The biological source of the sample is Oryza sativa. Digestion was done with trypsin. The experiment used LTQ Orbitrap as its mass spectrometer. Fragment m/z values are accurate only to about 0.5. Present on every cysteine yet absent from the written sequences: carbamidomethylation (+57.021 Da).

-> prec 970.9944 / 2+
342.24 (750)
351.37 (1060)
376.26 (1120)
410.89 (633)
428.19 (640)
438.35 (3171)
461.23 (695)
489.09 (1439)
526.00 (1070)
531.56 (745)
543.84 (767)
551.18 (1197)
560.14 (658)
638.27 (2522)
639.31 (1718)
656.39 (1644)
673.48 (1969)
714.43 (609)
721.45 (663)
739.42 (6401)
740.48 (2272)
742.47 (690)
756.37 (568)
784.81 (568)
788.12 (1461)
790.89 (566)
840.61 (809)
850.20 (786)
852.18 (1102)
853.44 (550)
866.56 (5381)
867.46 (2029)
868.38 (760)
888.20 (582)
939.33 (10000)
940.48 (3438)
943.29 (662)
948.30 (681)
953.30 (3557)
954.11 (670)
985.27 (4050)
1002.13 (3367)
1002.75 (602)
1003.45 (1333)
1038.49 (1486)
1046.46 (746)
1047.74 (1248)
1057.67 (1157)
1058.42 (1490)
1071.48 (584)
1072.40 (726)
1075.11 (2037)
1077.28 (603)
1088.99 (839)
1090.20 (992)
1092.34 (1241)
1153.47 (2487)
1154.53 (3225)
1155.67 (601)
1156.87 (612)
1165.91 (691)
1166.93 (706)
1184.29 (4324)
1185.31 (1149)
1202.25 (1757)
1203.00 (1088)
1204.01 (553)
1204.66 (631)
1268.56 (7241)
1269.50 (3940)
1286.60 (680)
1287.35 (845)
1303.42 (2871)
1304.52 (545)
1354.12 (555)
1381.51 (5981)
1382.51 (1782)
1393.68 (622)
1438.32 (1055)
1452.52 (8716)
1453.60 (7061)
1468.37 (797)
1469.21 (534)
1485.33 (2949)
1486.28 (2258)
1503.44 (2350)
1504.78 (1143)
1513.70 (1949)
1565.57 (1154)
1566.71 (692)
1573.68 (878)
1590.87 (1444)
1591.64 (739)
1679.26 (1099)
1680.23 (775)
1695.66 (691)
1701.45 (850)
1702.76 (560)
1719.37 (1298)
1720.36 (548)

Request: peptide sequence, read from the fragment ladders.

Precursor record: m/z 970.9944 | charge 2+ | neutral mass 1939.974 Da.

From the C-terminus, the y series, with water plus one proton (19.018) as its origin:
y? 438.35: +419.33 = a gap, not read here
y? 551.18: +112.83 = L/I
y? 638.27: +87.09 = S
y? 739.42: +101.15 = T
y? 852.18: +112.76 = L/I
y? 939.33: +87.15 = S
y? 1038.49: +99.16 = V
y? 1153.47: +114.98 = D
y? 1268.56: +115.09 = D
y? 1381.51: +112.95 = L/I
y? 1452.52: +71.01 = A
y? 1565.57: +113.05 = L/I
Interval from the last y ion to the full peptide (MH+): 375.41 = a gap, not read here

Take a proton (1.007) as the start and read the b series from the N-terminus:
b? 489.09: +488.08 = a gap, not read here
b? 560.14: +71.05 = A
b? 788.12: +227.98 = a mass that would fit D + L/I, or E + V, or M + P, or N + N
b? 1002.13: +214.01 = a mass that would fit D + V, or L/I + T
b? 1202.25: +200.12 = a mass that would fit A + E, or L/I + S, or T + V
b? 1303.42: +101.17 = T
b? 1503.44: +200.02 = a mass that would fit A + E, or L/I + S, or T + V
b? 1590.87: +87.43 = S
Step from the last b ion to MH+ less water: 332.10 = a gap, not read here

These singly charged ions give only part of the sequence: (375.41 Da)LALDDVSLTSLS(332.10 Da). Leu and Ile weigh the same, so both are written L.

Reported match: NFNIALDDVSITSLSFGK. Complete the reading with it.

Gap 375.41 -> NFN (375.154)
Gap 332.10 -> FGK (332.185)
Its calculated mass is 1939.989 Da, and the precursor gives 1939.974.

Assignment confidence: 99%
What each peak is: 438.35 (y4), 489.09 (b4), 551.18 (y5), 560.14 (b5), 638.27 (y6), 739.42 (y7), 740.48 (y7 M+1), 788.12 (b7), 840.61 (y16++), 852.18 (y8), 939.33 (y9), 940.48 (y9 M+1), 985.27 (b9-NH3), 1002.13 (b9), 1038.49 (y10), 1071.48 (b10-H2O), 1072.40 (b10-NH3), 1153.47 (y11), 1202.25 (b11), 1268.56 (y12), 1269.50 (y12 M+1), 1286.60 (b12-NH3), 1303.42 (b12), 1304.52 (b12 M+1), 1381.51 (y13), 1382.51 (y13 M+1), 1452.52 (y14), 1453.60 (y14 M+1), 1503.44 (b14), 1565.57 (y15), 1566.71 (y15 M+1), 1573.68 (b15-NH3), 1590.87 (b15)